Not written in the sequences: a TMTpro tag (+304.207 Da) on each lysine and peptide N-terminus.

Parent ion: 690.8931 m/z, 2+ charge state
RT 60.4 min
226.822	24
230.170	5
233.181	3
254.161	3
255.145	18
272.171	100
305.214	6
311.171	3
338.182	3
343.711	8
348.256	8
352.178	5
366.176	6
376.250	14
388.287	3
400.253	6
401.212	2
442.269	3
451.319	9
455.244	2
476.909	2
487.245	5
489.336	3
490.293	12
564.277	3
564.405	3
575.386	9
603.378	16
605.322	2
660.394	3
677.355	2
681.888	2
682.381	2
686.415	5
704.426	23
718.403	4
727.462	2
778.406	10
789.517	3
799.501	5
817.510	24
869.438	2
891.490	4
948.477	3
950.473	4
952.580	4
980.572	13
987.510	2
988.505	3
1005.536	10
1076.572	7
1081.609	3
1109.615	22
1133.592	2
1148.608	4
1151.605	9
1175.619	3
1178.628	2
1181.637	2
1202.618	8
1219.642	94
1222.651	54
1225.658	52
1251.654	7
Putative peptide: ANITLYEPR (0.99)
Molecular formula: C56[13C]7H102N14[15N]2O18; Mass error: -1.2 ppm; Explained intensity: 47%; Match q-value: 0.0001; Measured neutral mass: 1379.772 Da; Order not fixed by the main ion series: P8-R9
Peak assignments: y2-H2O at 254.161 | y2-NH3 at 255.145 | y2 at 272.171 | whole tag at 305.214 | a1 at 348.256 | b1 at 376.250 | y3 at 401.212 | b2 at 490.293 | y4 at 564.277 | a3 at 575.386 | b3 at 603.378 | y5 at 677.355 | parent-H2O^2+ at 681.888 | parent-NH3^2+ at 682.381 | b4-H2O at 686.415 | b4 at 704.426 | y6 at 778.406 | a5 at 789.517 | b5-H2O at 799.501 | b5 at 817.510 | y7 at 891.490 | a6 at 952.580 | b6 at 980.572 | y8-NH3 at 988.505 | y8 at 1005.536 | b7 at 1109.615

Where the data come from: Protein cleavage by trypsin. Which instrument? Orbitrap Fusion Lumos.